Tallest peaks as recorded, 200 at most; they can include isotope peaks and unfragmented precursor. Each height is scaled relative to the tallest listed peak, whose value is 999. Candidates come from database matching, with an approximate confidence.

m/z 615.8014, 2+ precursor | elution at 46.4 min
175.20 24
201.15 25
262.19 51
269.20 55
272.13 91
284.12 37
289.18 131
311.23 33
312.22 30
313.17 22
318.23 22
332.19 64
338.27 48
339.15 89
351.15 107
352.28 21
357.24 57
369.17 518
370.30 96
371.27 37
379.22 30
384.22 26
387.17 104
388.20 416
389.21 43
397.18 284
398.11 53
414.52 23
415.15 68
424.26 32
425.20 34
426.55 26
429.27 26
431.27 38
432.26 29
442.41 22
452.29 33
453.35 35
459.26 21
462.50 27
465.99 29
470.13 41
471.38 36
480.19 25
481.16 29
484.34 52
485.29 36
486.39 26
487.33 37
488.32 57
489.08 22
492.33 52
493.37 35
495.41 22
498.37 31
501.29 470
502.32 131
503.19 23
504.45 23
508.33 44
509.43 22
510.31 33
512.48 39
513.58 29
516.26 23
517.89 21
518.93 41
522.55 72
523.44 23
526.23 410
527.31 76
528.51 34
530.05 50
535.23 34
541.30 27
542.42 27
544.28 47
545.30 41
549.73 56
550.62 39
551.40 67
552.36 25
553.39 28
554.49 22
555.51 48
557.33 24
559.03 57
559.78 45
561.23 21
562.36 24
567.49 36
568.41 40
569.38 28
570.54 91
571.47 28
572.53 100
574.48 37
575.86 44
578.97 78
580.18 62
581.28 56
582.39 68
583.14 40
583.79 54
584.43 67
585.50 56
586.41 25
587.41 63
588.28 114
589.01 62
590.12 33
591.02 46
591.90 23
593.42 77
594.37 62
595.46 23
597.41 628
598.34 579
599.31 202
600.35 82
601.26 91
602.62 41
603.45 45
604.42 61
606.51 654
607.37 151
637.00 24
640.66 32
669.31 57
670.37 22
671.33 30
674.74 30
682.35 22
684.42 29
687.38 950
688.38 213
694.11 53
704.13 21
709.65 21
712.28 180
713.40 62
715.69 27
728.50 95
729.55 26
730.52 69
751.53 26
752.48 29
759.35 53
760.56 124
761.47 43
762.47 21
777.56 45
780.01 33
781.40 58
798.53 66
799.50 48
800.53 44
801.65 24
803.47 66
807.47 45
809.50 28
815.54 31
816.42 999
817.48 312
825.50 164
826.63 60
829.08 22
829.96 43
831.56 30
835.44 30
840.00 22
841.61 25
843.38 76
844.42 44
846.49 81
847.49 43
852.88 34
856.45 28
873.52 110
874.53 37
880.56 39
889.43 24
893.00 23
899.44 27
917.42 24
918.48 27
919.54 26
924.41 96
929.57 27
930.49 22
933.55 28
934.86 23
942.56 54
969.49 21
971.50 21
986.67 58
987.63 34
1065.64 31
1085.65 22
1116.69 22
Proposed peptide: EN[Deamidated]GIEADIVNR - near certain, 98%
Modified residues: deamidation on N2 | Calculated monoisotopic mass: 1229.5888 Da | Precursor error: -0.4 ppm | Intensity explained: 39% | Backbone bonds with an ion: 6 of 10 | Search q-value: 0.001 | Measured neutral mass: 1229.588 Da
Assignments:
175.20: y1
272.13: y2-NH3
284.12: b3-H2O
289.18: y2
387.17: a4
388.20: y3
389.21: y3 iso1
397.18: b4-H2O
415.15: b4
501.29: y4
502.32: y4 iso1
526.23: b5-H2O
527.31: b5-H2O iso1
544.28: b5
606.51: p-H2O++
687.38: y6
688.38: y6 iso1
712.28: b7-H2O
713.40: b7-H2O iso1
816.42: y7
817.48: y7 iso1
843.38: b8
844.42: b8 iso1
924.41: b9-H2O

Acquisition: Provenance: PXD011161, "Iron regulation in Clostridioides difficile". Species sampled: Clostridioides difficile 050-P50-2011. Sample details: material: cells (cytoplasmic proteome); genotype: wild type; treatment: high iron; dose: 15 µM iron; time: exponential growth phase; medium: Clostridium difficile minimal medium (CDMM). The sample was digested using trypsin. Instrument: LTQ Orbitrap Elite; fragmentation: CID. Fragment masses are of low resolution, good to about 0.5 m/z.